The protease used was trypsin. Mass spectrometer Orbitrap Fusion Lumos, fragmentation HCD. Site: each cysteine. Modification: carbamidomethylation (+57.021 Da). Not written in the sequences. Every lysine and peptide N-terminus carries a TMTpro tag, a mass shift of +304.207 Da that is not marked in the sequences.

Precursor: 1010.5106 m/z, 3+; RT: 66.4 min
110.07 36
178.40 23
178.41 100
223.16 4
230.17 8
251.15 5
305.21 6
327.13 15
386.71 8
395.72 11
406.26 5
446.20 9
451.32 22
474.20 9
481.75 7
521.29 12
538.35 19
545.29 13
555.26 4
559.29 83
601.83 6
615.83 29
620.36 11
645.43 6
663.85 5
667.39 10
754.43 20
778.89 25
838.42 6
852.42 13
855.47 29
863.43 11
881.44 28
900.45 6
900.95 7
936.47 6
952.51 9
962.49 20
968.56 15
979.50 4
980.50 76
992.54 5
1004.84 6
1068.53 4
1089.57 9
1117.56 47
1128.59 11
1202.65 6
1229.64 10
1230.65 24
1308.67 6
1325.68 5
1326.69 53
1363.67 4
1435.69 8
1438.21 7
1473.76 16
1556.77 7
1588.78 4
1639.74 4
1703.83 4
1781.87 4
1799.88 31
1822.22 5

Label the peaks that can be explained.
451.32 -> y1 | 538.35 -> y2 | 667.39 -> y3 | 754.43 -> y4 | 855.47 -> y5 | 968.56 -> y6 | 1128.59 -> y7 | 1229.64 -> y8 | 1326.69 -> y9 | 663.85 -> y9^2 | 1473.76 -> y10 | 1588.78 -> y11 | 1799.88 -> y13 | 900.45 -> y13^2 | 406.26 -> b1 | 521.29 -> b2 | 620.36 -> b3 | 881.44 -> b5 | 980.50 -> b6 | 1117.56 -> b7 | 559.29 -> b7^2 | 1230.65 -> b8 | 615.83 -> b8^2 | 1556.77 -> b11 | 778.89 -> b11^2 | 1703.83 -> b12 | 852.42 -> b12^2 | 900.95 -> b13^2 | 1308.67 -> y9-H2O | 1781.87 -> y13-H2O | 863.43 -> b5-H2O | 962.49 -> b6-H2O | 952.51 -> a6 | 1089.57 -> a7 | 1202.65 -> a8 | 1004.84 -> precursor-NH3^3 | 223.16 -> int HL-CO | 251.15 -> int HL | 327.13 -> int PND | 474.20 -> int PNDF | 110.07 -> Imm-H | 305.21 -> tag ion

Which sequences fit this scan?
1) TDVCTVHLPNDFPTCLTSESK, probability 0.99

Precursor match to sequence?
Taking 1010.5116 as the calculated m/z, the error equals -1.0 ppm.

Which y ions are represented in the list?
y1, y2, y3, y4, y5, y6, y7, y8, y9, y10, y11 and y13.

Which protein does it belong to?
Protein SCAF11 (SCAF11, Q99590), residues 539 to 559.

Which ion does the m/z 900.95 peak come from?
Identity of m/z 900.95: b13^2 - the first 13 residues (TDVCTVHLPNDFP), charge 2+.